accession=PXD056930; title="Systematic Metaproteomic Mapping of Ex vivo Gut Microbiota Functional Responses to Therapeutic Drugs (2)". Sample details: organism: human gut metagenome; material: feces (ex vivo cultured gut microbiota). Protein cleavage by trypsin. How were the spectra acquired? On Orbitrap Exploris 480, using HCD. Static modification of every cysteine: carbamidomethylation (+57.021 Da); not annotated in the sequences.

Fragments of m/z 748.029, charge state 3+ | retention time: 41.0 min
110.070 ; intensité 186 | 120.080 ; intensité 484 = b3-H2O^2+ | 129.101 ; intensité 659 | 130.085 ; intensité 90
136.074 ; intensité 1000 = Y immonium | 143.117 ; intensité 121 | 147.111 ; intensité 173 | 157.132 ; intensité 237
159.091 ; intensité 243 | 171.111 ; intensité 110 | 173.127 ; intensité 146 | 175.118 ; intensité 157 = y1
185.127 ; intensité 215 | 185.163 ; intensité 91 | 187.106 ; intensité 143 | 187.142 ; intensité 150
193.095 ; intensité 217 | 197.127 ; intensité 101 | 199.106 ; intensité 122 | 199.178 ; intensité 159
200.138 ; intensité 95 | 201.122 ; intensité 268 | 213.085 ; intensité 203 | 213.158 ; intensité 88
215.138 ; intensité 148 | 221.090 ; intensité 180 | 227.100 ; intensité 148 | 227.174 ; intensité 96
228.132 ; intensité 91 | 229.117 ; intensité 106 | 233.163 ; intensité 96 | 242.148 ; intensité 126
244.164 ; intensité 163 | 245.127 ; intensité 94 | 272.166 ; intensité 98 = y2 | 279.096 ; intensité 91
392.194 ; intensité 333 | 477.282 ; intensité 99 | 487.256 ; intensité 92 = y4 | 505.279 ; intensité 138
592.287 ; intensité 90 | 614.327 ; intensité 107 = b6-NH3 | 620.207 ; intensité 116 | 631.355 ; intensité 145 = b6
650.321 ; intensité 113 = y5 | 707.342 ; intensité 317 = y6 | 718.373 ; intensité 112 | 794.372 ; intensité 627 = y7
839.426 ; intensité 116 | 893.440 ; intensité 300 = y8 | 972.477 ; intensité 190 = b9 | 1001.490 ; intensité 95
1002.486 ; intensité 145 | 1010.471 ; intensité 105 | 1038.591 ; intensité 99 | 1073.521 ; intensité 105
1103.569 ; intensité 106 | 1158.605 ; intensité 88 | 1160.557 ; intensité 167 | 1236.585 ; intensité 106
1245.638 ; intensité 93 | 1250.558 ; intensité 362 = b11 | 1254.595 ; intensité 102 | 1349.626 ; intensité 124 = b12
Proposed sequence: KGAFLNPEDYDVVSGYTNPR (confidence 99%)
PTMs: none | Chemical formula: C100H148N26O33 | Theoretical neutral mass: 2241.0702 Da | Intensity explained: 36% | Bond coverage: 10 of 19 | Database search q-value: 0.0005 | Order taken from the database: K1-N6, P7-D9, Y10-D11, T17-N18